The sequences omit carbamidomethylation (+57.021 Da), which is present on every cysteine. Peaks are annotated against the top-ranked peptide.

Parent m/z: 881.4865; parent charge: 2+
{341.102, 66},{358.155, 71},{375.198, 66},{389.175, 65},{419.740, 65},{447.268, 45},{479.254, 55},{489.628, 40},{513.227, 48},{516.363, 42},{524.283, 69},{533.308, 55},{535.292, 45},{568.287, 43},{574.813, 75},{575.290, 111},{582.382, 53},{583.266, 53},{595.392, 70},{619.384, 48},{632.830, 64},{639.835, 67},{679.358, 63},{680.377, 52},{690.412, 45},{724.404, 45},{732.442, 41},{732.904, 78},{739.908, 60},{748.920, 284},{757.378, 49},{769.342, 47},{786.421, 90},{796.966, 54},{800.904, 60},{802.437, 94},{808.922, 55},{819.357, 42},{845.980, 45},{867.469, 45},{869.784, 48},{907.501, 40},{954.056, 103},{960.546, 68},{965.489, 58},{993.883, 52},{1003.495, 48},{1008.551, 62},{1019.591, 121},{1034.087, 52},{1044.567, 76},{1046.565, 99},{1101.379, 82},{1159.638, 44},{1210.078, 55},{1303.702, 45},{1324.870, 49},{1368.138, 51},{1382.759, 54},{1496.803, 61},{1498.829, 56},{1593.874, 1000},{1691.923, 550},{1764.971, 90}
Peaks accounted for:
mz,ion
1593.87,y14
748.92,y13++
802.44,y7
1044.57,y9
960.55,b9
739.91,y13-H2O++
1382.76,y12-NH3
845.98,y15++
Assignment: APPPELLEIINEDIAK [0.60]; alternatively none of these [0.40]
Neutral mass: 1760.958 Da

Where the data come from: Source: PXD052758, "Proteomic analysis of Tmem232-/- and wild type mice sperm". The sample comes from Mus musculus. Experimental condition: material: sperm from caudal epididymis; time: 8 weeks old; multiplexed genotypes: Tmem232 knockout and wild type. The peptides result from digestion with trypsin. For these measurements the instrument was timsTOF Pro. Note that fragments of known charge are reported as if singly charged.